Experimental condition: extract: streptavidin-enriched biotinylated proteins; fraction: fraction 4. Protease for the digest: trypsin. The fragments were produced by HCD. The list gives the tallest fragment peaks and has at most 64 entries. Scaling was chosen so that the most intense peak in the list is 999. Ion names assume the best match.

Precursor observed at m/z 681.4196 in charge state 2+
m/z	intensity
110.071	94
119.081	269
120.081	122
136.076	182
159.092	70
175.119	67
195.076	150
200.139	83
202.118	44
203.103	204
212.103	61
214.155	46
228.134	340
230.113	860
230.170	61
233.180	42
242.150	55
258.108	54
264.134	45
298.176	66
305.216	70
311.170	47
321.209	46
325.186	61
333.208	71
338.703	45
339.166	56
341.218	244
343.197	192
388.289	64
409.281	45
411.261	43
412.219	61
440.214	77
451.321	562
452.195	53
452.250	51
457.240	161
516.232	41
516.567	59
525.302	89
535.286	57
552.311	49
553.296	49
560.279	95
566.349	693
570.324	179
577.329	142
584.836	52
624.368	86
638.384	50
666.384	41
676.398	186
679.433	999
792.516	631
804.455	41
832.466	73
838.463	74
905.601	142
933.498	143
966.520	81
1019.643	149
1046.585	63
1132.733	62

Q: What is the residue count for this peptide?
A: 9 residues in total.

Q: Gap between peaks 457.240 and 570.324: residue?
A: Gap 113.084: leucine or isoleucine (L/I), residue mass 113.084.

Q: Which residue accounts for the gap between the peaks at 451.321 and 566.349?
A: That is a gap of 115.028, so it matches aspartate (D) (residue mass 115.027).

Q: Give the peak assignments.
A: y1 451.321, y2 566.349, y3 679.433, y4 792.516, y5 905.601, y6 1019.643, y7 1132.733, b2 230.113, b3 343.197, b4 457.240, b5 570.324, b2-18 212.103, b3-18 325.186, b4-17 440.214, b5-18 552.311, b5-17 553.296, b6-17 666.384, a2 202.118, internal LN-28 200.139, internal QL-28 214.155, internal LN 228.134, internal QL 242.150, internal LNL 341.218, intact tag 305.216

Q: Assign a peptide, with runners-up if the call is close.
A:
- TQLNLLLDK(tmtpro) (prob. 99%)

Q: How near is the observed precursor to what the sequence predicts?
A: The calculated m/z comes out at 681.4198, for an error of -0.3 ppm.

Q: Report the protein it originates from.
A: Unconventional myosin-VI (Myo6, Q64331), residues 649 to 657.